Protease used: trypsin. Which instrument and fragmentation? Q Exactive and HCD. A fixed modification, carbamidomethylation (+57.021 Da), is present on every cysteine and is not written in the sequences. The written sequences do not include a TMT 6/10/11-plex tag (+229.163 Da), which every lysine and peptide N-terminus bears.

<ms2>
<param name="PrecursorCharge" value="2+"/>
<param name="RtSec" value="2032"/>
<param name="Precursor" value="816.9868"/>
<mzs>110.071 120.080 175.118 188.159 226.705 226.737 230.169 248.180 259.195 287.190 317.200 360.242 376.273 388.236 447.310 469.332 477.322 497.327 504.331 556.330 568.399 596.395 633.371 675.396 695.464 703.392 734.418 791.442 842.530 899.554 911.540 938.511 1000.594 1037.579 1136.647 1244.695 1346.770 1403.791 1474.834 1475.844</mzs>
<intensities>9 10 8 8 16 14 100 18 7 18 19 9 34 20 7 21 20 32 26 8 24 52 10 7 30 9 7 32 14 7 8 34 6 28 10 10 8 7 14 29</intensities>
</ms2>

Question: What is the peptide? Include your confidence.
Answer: GPLVVFGTEGAK
ID confidence: 0.99

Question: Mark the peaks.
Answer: 120.080 (F immonium); 230.169 (intact tag); 259.195 (a1); 287.190 (b1); 376.273 (y1); 447.310 (y2); 469.332 (a3); 497.327 (b3); 504.331 (y3); 568.399 (a4); 596.395 (b4); 633.371 (y4); 695.464 (b5); 734.418 (y5); 791.442 (y6); 842.530 (b6); 899.554 (b7); 938.511 (y7); 1000.594 (b8); 1037.579 (y8); 1136.647 (y9); 1346.770 (y11)

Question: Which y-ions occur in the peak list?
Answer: y1, y2, y3, y4, y5, y6, y7, y8, y9 and y11.

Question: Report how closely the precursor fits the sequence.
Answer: Error in ppm: -3.8 (calculated m/z 816.9899).

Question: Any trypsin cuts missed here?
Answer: It has none.